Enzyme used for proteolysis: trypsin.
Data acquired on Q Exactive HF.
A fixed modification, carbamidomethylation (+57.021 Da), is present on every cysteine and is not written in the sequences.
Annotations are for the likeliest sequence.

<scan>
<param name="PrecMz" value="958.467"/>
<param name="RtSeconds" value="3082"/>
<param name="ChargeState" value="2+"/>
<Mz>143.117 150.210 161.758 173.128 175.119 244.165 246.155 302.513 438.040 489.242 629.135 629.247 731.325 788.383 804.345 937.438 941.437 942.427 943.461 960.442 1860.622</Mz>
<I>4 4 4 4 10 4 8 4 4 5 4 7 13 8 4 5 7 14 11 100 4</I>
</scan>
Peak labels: [(175.12, "y1+ +R"), (246.16, "y2+ +A"), (489.24, "y5+ +EGG"), (804.35, "y8+ +AED"), (960.44, "y9+ +R"), (942.43, "y9-H2O+")]
Leading candidate: EEELQAALARAEDEGGAR at M+1
Conf.: 0.80